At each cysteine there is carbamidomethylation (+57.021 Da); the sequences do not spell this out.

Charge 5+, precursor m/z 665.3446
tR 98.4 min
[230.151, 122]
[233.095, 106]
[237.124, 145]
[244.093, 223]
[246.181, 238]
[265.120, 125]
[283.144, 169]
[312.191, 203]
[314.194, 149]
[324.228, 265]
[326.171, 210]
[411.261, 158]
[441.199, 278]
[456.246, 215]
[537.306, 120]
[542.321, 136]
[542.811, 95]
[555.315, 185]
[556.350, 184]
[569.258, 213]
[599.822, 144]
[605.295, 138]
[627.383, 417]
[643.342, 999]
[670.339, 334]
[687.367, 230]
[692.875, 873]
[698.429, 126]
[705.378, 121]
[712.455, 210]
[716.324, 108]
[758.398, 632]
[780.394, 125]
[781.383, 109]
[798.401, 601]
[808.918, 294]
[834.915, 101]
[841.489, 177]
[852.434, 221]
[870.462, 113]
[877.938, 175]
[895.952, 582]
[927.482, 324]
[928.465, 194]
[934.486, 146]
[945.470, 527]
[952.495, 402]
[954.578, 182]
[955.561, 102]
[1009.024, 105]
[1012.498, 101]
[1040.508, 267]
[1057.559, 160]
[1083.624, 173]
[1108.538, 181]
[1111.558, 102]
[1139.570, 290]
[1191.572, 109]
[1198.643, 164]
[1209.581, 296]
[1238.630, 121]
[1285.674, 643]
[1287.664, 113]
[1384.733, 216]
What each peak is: 230.151 is b2, 233.095 is internal-TM, 237.124 is internal-YT-CO, 244.093 is internal-DQ, 246.181 is y2, 265.120 is internal-YT, 312.191 is internal-TPL, 324.228 is internal-PLL, 326.171 is internal-PEV, 411.261 is internal-PLLS, 441.199 is internal-PEVD, 456.246 is b4, 537.306 is b5-H2O, 555.315 is b5, 556.350 is y5, 569.258 is internal-PEVDQ, 599.822 is y10^2, 605.295 is b10^2, 643.342 is y11^2, 670.339 is b6, 692.875 is y12^2, 705.378 is y19^3, 712.455 is y6, 716.324 is internal-PEVDQF, 758.398 is y13^2, 780.394 is b7-H2O, 781.383 is b7-NH3, 798.401 is b7, 808.918 is y14^2, 841.489 is y7, 852.434 is y15^2, 895.952 is y16^2, 945.470 is b8, 952.495 is y17^2, 954.578 is y8, 1009.024 is y18^2, 1057.559 is y19^2, 1083.624 is y9, 1108.538 is b9, 1191.572 is b10-H2O, 1198.643 is y10, 1209.581 is b10, 1285.674 is y11, 1384.733 is y12
Matches:
* KTPEVDQFYTPLLSSTMVSDELERPNVVK, probability 99%
Mods: none
Formula: C147H236N36O49S
Bond coverage: 23 of 28
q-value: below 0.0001
Protein match: Levansucrase (ftf, P11701)
Protein's organism: Streptococcus mutans
Neutral mass: 3321.687 Da

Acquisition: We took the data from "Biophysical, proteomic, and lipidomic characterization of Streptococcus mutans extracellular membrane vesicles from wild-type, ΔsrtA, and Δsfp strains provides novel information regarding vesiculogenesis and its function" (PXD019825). Sample: Streptococcus mutans serotype C. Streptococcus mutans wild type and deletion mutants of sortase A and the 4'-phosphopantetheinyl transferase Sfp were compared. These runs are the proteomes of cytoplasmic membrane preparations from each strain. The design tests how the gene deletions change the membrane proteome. Sample details: material: cytoplasmic membrane; medium: Terleckyj defined medium; genotype: srtA deletion. Cleavage enzyme: trypsin. Instrument used: Q Exactive HF.